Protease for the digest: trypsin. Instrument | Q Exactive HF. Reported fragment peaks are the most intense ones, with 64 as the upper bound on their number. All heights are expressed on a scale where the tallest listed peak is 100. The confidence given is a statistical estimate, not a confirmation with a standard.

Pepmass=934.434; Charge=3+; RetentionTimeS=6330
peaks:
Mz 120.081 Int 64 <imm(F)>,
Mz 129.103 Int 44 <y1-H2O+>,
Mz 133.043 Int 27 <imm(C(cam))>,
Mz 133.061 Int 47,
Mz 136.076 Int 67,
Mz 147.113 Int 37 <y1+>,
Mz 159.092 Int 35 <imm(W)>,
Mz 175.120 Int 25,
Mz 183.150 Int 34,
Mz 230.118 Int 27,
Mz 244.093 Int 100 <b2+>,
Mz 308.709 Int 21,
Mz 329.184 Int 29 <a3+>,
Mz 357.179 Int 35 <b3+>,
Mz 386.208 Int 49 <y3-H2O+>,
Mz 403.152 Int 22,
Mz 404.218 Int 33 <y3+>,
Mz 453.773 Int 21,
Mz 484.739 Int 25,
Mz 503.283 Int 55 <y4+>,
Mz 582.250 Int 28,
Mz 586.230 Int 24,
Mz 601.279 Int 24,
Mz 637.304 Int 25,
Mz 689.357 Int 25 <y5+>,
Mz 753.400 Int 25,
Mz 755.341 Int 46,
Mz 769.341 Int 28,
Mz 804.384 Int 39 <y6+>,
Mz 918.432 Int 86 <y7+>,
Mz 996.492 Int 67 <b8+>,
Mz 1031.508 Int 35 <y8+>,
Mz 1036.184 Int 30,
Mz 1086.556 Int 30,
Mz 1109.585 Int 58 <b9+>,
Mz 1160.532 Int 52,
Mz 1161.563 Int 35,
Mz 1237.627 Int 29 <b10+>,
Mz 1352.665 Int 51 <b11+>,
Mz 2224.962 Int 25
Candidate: DQLQVHQFLQDC[+57.0215]EELNDWVQEK
Certainty: 0.99
Modified residues: carbamidomethylation on C12 | Monoisotopic mass: 2800.2763 Da | Matched intensity: 58% | Bond coverage: 13 of 21 | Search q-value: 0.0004 | Order taken from the database: D1-Q2, Q4-F8, C12-E14, Q20-E21